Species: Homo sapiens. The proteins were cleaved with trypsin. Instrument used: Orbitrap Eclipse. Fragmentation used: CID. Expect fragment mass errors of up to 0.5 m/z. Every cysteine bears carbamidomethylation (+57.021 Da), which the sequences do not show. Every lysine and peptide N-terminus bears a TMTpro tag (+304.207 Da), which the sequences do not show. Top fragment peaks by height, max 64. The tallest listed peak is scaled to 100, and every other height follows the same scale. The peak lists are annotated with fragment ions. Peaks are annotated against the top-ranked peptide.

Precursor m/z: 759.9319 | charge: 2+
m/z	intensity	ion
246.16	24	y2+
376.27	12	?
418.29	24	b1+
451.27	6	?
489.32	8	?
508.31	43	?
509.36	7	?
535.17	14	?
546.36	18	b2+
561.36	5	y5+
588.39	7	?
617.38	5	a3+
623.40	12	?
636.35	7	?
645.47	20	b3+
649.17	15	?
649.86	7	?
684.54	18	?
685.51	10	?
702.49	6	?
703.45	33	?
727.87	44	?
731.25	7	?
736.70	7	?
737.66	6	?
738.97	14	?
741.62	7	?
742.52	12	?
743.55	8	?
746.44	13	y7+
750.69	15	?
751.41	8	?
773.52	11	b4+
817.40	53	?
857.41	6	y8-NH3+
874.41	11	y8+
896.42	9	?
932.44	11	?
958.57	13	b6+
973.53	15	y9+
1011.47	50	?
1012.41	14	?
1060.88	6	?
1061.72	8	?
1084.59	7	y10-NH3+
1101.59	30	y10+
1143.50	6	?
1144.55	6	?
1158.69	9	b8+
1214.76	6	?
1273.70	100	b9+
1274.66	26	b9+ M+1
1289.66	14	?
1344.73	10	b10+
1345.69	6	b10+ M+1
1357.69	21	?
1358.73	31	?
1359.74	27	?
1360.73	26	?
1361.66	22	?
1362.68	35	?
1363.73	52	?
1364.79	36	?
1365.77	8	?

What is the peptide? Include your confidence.
* LQVQGQSIDAR (0.99)

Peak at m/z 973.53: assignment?
The ion observed at m/z 973.53 is y9+. It represents the last 9 residues (VQGQSIDAR), charge 1+.

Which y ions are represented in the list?
y2, y5, y7, y8, y9 and y10.